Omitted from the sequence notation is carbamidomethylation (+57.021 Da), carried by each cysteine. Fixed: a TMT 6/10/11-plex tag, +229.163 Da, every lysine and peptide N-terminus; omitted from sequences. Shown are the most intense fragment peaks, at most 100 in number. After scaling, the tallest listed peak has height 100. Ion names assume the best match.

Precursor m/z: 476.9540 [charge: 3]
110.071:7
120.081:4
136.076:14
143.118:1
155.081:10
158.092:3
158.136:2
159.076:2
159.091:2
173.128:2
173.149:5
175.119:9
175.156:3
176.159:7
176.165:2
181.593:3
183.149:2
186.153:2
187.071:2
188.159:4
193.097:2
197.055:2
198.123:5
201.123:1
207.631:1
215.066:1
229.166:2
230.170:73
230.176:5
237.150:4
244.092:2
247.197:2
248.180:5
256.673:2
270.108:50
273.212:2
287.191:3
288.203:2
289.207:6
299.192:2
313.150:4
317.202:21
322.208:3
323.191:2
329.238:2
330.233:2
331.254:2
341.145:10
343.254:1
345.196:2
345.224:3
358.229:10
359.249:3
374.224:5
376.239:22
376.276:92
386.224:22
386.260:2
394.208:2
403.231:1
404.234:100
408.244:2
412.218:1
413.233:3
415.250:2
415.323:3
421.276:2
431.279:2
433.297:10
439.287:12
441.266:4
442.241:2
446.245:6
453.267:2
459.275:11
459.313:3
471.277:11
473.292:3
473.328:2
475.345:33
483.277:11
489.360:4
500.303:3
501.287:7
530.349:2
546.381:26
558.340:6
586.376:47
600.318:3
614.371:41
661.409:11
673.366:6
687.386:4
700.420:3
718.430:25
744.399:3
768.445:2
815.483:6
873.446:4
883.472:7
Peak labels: {"404.234": "b2+", "376.276": "y1+", "230.170": "whole tag", "270.108": "PGD internal", "586.376": "a4+", "614.371": "b4+", "475.345": "y2+", "546.381": "y3+", "718.430": "y5+", "376.239": "a2+", "386.224": "b2-H2O+", "317.202": "b1+", "471.277": "p-NH3+++", "661.409": "y4+", "483.277": "b3-H2O+", "341.145": "PGDA internal", "155.081": "PG internal", "501.287": "b3+", "883.472": "b7+", "815.483": "y6+", "289.207": "a1+", "700.420": "y5-H2O+", "473.292": "a3+", "359.249": "y1-NH3+", "244.092": "GDA internal", "408.244": "y6++", "768.445": "b6+", "159.076": "DA-CO internal", "187.071": "DA internal"}
Sequence: SSPLPGDAVK (0.99)
Modifications: only the fixed ones | Chemical formula: C58[13C]8H111N13[15N]2O19 | Mass error: +0.8 ppm | Intensity explained: 72% | Cleavages seen: 9 of 9 | Precursor neutral mass: 1427.840 Da | Termini: one end was not made by the enzyme | Stretches of unproven order: none

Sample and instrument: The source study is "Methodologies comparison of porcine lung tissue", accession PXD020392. The sample material stems from Sus scrofa domesticus. Lung proteins extracted by boiling in SDS/NP-40 lysis buffer, BCA and in-gel quantitation, TMT 11-plex labelling, peptide fractionation, Orbitrap LC-MS with MS2, SPS-MS3 or RTS-MS3 acquisition. Recorded for this sample: material: lung tissue; tmt mix: control and hydrogen sulfide inhalation lung samples; fraction: fraction 4. The digest was prepared with trypsin. Precursors were fragmented using HCD; instrument: Orbitrap Fusion Lumos.